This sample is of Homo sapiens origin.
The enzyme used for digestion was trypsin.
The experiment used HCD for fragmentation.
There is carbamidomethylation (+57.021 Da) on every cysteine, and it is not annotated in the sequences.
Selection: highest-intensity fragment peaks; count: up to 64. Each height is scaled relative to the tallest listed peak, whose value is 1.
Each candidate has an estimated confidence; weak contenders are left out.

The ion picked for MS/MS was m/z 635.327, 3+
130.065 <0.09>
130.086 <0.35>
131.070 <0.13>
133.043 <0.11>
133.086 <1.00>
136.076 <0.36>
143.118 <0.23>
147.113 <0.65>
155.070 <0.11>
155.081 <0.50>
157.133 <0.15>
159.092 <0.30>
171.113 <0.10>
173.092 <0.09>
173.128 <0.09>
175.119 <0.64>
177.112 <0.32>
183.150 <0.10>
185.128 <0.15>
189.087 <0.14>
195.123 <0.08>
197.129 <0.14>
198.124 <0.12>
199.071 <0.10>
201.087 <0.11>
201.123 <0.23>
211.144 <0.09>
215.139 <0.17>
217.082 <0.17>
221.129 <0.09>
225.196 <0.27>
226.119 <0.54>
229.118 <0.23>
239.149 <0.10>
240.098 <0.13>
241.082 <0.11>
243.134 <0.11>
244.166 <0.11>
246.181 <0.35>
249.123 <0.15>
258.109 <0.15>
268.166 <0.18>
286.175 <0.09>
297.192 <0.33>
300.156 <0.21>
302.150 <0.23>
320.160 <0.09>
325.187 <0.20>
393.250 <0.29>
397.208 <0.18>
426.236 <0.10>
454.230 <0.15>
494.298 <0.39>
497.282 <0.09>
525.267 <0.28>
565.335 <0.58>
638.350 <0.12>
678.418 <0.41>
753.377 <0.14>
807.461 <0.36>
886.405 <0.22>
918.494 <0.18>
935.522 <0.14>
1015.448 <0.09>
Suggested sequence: GPAVEALDSEQEIATFVK
ID confidence: 99%
Calculated monoisotopic mass: 1902.9575 Da; Share of listed intensity explained: 69%; Bonds covered: 15 of 17; Order not fixed by the main ion series: G1-P2, S9-E10
Peaks accounted for: y1 at 147.113, y5 at 565.335, b3 at 226.119, b2 at 155.081, y6 at 678.418, y4 at 494.298, y7 at 807.461, y2 at 246.181, y1-NH3 at 130.086, a4 at 297.192, y3 at 393.250, b6 at 525.267, internal ATF-H2O at 302.150, internal AV-CO at 143.118, internal VE at 229.118, internal VE-CO at 201.123, internal AVE at 300.156, b4 at 325.187, y8-NH3 at 918.494, internal PAVE at 397.208, internal PAV at 268.166, internal EI-CO at 215.139, internal SE at 217.082, internal EQ at 258.109, internal AL-CO at 157.133, internal TF at 249.123, b5 at 454.230, internal AL at 185.128, y3 2+ at 197.129, internal SE-CO at 189.087, y8 at 935.522, b8 at 753.377, internal EQ-H2O at 240.098, b7 at 638.350, a3 at 198.124, internal EI at 243.134, internal EA at 201.087, internal AV at 171.113, internal SE-H2O at 199.071, a5 at 426.236, internal IAT at 286.175, internal ATF at 320.160, internal AT at 173.092, internal TF-CO at 221.129